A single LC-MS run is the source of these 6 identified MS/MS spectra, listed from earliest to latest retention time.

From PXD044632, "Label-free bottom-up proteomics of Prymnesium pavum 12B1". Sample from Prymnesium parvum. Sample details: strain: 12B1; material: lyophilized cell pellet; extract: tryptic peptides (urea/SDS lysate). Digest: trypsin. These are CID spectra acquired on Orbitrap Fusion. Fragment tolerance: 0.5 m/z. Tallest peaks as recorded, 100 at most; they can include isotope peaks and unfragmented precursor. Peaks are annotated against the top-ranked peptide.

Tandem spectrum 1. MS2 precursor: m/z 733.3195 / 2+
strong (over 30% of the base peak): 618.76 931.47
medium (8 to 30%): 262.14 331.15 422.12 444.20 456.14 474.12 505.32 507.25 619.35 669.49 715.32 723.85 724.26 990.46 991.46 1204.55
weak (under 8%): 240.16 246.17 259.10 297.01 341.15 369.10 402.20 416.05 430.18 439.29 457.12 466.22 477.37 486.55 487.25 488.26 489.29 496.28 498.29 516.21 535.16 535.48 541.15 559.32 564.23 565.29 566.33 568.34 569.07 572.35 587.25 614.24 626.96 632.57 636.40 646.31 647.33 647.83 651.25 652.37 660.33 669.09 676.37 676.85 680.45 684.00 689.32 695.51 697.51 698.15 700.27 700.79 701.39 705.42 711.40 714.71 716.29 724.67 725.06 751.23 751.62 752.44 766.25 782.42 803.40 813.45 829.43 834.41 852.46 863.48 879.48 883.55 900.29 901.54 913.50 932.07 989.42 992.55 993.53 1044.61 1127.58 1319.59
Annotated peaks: y2 +VK 246.17 | y4 +C(+57.02)A 477.37 | y8 931.47 | y9 +I 1044.61 | y10 +C(+57.02) 1204.55 | b2 +TC(+57.02) 262.14 | b3 +C(+57.02) 422.12 | b4 +I 535.16 | b6 +PG 689.32 | b7 +Y 852.46 | b8 +H 989.42 | b11 +C(+57.02)AV 1319.59 | a4 507.25 | prec-H2O^2 724.26
Leading candidate: TC(+57.02)C(+57.02)IPGYHC(+57.02)AVK
Assignment confidence: 99%
Formula: C61H96N18O18S3
Order not fixed by the main ion series: T1-C2, P5-G6, C9-A10

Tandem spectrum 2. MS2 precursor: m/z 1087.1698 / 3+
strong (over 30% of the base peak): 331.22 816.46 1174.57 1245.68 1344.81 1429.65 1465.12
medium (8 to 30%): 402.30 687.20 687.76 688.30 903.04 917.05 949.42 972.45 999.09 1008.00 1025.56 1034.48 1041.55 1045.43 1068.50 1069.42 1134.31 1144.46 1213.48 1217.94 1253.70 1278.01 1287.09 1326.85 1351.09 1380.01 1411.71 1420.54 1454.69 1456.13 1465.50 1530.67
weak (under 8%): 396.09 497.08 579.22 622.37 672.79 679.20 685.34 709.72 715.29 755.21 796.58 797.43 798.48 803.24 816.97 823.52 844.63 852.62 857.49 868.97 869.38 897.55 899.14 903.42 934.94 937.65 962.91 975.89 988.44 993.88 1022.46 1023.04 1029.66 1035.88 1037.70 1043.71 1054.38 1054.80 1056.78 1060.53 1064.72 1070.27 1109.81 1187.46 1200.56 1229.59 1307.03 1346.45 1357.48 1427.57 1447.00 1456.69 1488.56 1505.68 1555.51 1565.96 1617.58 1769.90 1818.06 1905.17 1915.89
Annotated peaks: y3 +PSK 331.22 | y4 +A 402.30 | y8 816.46 | y10 +GV 972.45 | y12 +SD 1174.57 | y13 +A 1245.68 | y14 +V 1344.81 | y16 +SV 1530.67 | y20^2 917.05 | y29^2 1351.09 | b11 1041.55 | b13 +PD 1253.70 | b15 +SS 1427.57 | b21 1915.89 | b22^2 +V 1008.00 | b23^2 +A 1043.71 | b25^2 +SD 1144.46 | b30^2 1380.01 | b31^2 +V 1429.65 | b32^2 +A 1465.12 | y9-H2O 897.55 | b21-H2O^2 949.42 | b22-H2O^2 999.09 | b23-H2O^2 1034.48 | b27-H2O^2 1213.48 | b32-H2O^2 1456.13 | y7 or b7 687.20 | b28-H2O^2 or y28-H2O^2 1278.01 | y28^2 or b28^2 1287.09
Leading candidate: SGTPTDKPDAAPDSSAGSSSVVASDGVEGEVAPSK
Assignment confidence: 99%
Formula: C133H215N37O58
Order not fixed by the main ion series: S1-D6, K7-A11, P12-D13, A16-S19, S20-V21, S24-D25, G26-V27, E28-E30, P33-K35

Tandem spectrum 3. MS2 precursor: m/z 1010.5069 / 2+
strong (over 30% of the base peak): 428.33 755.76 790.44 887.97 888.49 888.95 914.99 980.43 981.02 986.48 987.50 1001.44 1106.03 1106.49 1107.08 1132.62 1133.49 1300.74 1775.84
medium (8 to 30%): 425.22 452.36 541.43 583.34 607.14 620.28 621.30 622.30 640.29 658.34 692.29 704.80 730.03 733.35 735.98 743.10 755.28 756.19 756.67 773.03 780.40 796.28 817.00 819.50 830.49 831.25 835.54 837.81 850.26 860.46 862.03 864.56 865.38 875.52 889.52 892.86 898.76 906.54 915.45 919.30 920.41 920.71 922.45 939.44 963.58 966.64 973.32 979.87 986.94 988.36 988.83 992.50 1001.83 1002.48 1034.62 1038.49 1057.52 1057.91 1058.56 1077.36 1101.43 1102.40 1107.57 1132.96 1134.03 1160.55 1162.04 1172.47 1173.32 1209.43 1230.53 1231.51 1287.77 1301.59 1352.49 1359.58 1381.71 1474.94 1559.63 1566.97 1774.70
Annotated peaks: y7 733.35 | y8 +G 790.44 | y10 +PV 986.48 | y11 +A 1057.52 | y12 +D 1172.47 | y13 +Q 1300.74 | y15 +C(+57.02)V 1559.63 | y15^2 780.40 | y16^2 +Y 862.03 | b5 621.30 | b8 +VQD 963.58 | b9 +A 1034.62 | b11 +PV 1230.53 | b12 +G 1287.77 | b17 1774.70 | y6-H2O 658.34 | y14-H2O 1381.71 | b7-H2O 830.49 | a6 692.29 | prec-H2O^2 1001.44 | y12 13C 1173.32 | b11 13C 1231.51 | y13 13C 1301.59 | b17 13C 1775.84
Leading candidate: IALYC(+57.02)VQDAPVGGESTLAR
Assignment confidence: 99%
Formula: C87H142N24O29S
Order not fixed by the main ion series: I1-L3, P10-V11, G13-L17, A18-R19

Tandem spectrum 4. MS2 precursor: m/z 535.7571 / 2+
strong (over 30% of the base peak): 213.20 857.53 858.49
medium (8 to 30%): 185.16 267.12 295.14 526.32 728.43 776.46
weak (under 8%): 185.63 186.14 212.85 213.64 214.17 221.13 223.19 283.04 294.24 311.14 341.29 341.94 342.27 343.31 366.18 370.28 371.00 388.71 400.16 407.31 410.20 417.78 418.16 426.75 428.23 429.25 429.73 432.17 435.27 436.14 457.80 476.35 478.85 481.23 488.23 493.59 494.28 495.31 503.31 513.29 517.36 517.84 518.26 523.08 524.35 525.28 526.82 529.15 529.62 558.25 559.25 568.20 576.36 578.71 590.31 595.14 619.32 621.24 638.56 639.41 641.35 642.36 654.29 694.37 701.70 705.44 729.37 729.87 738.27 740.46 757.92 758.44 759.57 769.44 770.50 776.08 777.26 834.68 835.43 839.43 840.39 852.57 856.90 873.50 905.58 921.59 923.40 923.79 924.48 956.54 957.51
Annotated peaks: y4 432.17 | y5 +A 503.31 | y6 +S 590.31 | y7 +W 776.46 | b2 +FF 295.14 | b3 +W 481.23 | a2 267.12 | prec-H2O^2 526.82
Leading candidate: FFWSAPGMK
Assignment confidence: 90%
Formula: C53H71N11O11S
Order not fixed by the main ion series: P6-K9

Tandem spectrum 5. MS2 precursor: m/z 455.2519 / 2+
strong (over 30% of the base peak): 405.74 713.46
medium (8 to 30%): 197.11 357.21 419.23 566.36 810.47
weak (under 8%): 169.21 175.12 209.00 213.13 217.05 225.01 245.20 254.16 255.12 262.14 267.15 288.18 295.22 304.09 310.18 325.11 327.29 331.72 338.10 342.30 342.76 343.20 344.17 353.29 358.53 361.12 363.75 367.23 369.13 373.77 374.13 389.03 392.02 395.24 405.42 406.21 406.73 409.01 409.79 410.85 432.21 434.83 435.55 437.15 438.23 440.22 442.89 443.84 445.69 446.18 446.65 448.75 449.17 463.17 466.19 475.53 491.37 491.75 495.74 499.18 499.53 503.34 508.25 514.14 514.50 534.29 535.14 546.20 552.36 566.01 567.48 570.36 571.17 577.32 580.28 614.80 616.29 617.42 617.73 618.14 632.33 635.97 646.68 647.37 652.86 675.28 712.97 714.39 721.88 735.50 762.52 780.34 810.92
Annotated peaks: y1 +R 175.12 | y3 +ML 419.23 | y4 +F 566.36 | y5 +F 713.46 | y5^2 357.21 | y6 +P 810.47 | y6^2 405.74 | b2 +VP 197.11 | b3 +F 344.17 | a2 169.21 | prec-H2O^2 446.18 | y4 13C 567.48 | y5 13C 714.39
Leading candidate: VPFFMLR
Assignment confidence: 99%
Formula: C45H68N10O8S
Order not fixed by the main ion series: M5-L6

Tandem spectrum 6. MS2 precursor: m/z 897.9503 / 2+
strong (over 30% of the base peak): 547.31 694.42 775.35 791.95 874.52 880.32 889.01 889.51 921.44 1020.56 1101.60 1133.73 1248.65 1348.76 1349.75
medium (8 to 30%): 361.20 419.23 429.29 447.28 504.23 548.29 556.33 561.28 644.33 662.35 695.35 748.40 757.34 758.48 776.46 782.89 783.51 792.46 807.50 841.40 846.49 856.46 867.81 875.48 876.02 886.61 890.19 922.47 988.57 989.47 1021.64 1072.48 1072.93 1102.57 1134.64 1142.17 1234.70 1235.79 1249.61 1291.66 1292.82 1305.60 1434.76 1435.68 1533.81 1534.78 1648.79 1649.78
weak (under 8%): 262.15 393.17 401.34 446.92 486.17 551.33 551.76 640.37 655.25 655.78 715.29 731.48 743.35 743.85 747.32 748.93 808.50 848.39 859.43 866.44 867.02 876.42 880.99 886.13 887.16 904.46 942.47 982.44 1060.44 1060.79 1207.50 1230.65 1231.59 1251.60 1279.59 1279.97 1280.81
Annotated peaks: y2 +DK 262.15 | y3 +V 361.20 | y5 +GE 547.31 | y6 +F 694.42 | y7 +L 807.50 | y8 +N 921.44 | y9 +V 1020.56 | y10 +L 1133.73 | y11 +T 1234.70 | y12 +G 1291.66 | y13 +G 1348.76 | y14^2 +H 743.35 | y15^2 +P 791.95 | b4 447.28 | b5 +G 504.23 | b6 +G 561.28 | b7 +T 662.35 | b8 +L 775.35 | b9 +V 874.52 | b10 +N 988.57 | b11 +L 1101.60 | b11^2 551.33 | b12 +F 1248.65 | b13 +G 1305.60 | b14 +E 1434.76 | b15 +V 1533.81 | b16 +D 1648.79 | y8-NH3 904.46 | b4-H2O 429.29 | b5-H2O 486.17 | b7-H2O 644.33 | b8-H2O 757.34 | b9-H2O 856.46 | b12-H2O 1230.65 | a4 419.23 | a8 747.32 | a9 846.49 | prec-H2O^2 889.01 | y5 13C 548.29 | y6 13C 695.35 | b8-H2O 13C 758.48 | b8 13C 776.46 | y7 13C 808.50 | b9 13C 875.48 | y8 13C 922.47 | b10 13C 989.47 | y9 13C 1021.64 | b11 13C 1102.57 | y10 13C 1134.64 | y11 13C 1235.79 | b12 13C 1249.61 | y12 13C 1292.82 | y13 13C 1349.75 | b14 13C 1435.68 | b15 13C 1534.78 | b16 13C 1649.78
Leading candidate: (-17.03)-QTPHGGTLVNLFGEVDK
Assignment confidence: 99%
Formula: C80H123N21O26
Order not fixed by the main ion series: Q1-T2